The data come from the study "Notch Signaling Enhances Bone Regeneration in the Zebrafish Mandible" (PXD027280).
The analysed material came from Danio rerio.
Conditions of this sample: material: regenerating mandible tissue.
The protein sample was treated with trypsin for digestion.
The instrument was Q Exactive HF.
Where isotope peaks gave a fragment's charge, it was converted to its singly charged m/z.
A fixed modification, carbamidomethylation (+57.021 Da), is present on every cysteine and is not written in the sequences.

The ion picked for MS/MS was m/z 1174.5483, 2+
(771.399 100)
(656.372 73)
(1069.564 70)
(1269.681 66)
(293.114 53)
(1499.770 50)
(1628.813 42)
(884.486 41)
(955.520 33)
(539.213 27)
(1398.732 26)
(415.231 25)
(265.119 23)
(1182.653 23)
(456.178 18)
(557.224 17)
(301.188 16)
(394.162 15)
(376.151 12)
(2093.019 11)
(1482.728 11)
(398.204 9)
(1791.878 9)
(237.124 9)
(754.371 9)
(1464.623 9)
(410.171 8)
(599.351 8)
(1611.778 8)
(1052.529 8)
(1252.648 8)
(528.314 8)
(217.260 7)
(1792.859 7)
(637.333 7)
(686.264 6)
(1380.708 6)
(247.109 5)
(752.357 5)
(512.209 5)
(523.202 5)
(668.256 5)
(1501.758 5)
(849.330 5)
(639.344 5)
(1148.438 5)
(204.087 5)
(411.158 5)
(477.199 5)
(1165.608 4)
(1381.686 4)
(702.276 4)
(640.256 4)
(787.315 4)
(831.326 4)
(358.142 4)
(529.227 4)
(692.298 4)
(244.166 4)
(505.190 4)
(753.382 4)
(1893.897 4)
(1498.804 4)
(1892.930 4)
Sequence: YEYTYETESLNALN[+0.9840]GAINGPK
Assignment confidence: very high
Could also be: n/a
Formula: C104H154N24O38
Explained intensity: 86%
Bond coverage: 18 of 20
Protein: Apolipoprotein Bb, tandem duplicate 1 isoform X1 (apobb.1, A0A8M2B7H0)
Residues: 38-58
Taxon: Danio rerio
Observed mass: 2347.082 Da
Order not shown by the fragments: Y1-E2, P20-K21
Fragment assignments:
m/z 771.399: y8+
m/z 656.372: y7+
m/z 1069.564: y11+
m/z 1269.681: y13+
m/z 293.114: b2+
m/z 1499.770: y15+
m/z 1628.813: y16+
m/z 884.486: y9+
m/z 955.520: y10+
m/z 539.213: b4-H2O+
m/z 1398.732: y14+
m/z 415.231: y4+
m/z 265.119: a2+
m/z 1182.653: y12+
m/z 456.178: b3+
m/z 557.224: b4+
m/z 301.188: y3+
m/z 394.162: EYT internal
m/z 376.151: EYT-H2O internal
m/z 398.204: y4-NH3+
m/z 1791.878: y17+
m/z 754.371: y8-NH3+
m/z 1464.623: b12+
m/z 599.351: y6+
m/z 1611.778: y16-NH3+
m/z 1052.529: y11-NH3+
m/z 1252.648: y13-NH3+
m/z 528.314: y5+
m/z 1380.708: y14-H2O+
m/z 523.202: YETE internal
m/z 849.330: b6+
m/z 639.344: y7-NH3+
m/z 1148.438: b9-H2O+
m/z 1381.686: y14-NH3+
m/z 702.276: b5-H2O+
m/z 831.326: b6-H2O+
m/z 529.227: a4+
m/z 244.166: y2+
m/z 1892.930: y18+